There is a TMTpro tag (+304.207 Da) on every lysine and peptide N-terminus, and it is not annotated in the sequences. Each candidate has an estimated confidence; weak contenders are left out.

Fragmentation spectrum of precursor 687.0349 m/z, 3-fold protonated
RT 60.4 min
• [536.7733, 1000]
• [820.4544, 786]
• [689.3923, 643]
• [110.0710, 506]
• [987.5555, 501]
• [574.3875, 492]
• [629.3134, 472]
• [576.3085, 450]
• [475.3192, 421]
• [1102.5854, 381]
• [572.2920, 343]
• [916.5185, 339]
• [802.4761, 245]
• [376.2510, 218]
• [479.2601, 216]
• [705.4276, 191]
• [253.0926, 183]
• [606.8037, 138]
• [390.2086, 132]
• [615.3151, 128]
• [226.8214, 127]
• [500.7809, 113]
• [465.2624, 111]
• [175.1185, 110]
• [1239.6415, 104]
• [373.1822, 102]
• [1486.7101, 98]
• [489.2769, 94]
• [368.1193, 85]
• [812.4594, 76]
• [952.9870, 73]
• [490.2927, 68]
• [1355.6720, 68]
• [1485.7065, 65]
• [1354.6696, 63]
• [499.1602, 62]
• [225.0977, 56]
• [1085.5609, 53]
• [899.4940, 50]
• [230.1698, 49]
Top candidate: AVVMDHDANIISVSQR
Probability correct: 0.99
Next best: -
Modified residues: only the fixed ones | Calculated mass: 2058.0853 Da | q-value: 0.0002 | Precursor neutral mass: 2058.083 Da | Order not shown by the fragments: S14-Q15
Fragment matches: y1 +R (175.1185), y3 +SQ (390.2086), y4 +V (489.2769), y5 +S (576.3085), y6 +I (689.3923), y7 +I (802.4761), y8 +N (916.5185), y9 +A (987.5555), y10 +D (1102.5854), y11 +H (1239.6415), y12 +D (1354.6696), y13 +M (1485.7065), b1 +A (376.2510), b2 +V (475.3192), b3 +V (574.3875), b4 +M (705.4276), b5 +D (820.4544), b6++ +H (479.2601), b7++ +D (536.7733), b8++ +A (572.2920), b9++ +N (629.3134), y3-NH3 (373.1822), y8-NH3 (899.4940), y10-NH3 (1085.5609), internal DH-CO (225.0977), internal DH (253.0926), internal DHD (368.1193), internal MDHD (499.1602), immonium H (110.0710), y12 isotope (1355.6720), y13 isotope (1486.7101)

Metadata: Digestion protease: trypsin. Mass spectrometer: Orbitrap Fusion Lumos.